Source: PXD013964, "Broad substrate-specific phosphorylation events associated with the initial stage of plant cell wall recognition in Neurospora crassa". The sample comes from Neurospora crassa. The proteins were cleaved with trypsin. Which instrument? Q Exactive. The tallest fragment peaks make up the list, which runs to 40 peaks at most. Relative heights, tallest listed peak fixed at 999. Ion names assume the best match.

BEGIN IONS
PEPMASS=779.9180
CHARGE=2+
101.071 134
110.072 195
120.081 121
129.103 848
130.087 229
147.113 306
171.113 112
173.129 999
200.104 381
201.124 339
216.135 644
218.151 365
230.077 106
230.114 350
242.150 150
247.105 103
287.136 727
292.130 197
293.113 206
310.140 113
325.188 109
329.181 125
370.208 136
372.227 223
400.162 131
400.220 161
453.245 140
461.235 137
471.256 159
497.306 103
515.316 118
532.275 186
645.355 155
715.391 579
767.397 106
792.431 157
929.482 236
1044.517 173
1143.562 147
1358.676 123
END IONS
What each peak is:
147.113 → y1 +K
218.151 → y2 +A
461.235 → y4 +NE
532.275 → y5 +A
645.355 → y6 +L
792.431 → y7 +F
929.482 → y8 +H
1044.517 → y9 +D
1143.562 → y10 +V
201.124 → b2 +TV
515.316 → b5 +SKV
767.397 → b7 +DH
129.103 → y1-18
130.087 → y1-17
329.181 → y3-18
497.306 → b5-18
173.129 → a2
216.135 → int(SK)
400.162 → int(DHF)
110.072 → imm H
120.081 → imm F
Proposed peptide: TVSKVDHFLANEAK (99%)
PTMs: none
Monoisotopic mass: 1557.8151 Da
Error: +4.1 ppm
Intensity explained: 58%
Bond coverage: 10 of 13
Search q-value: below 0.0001
Protein: 6-phosphogluconate dehydrogenase, decarboxylating (ppm-2, Q7SFZ4)
Position in protein: 37-50
Species: Neurospora crassa
Precursor neutral mass: 1557.821 Da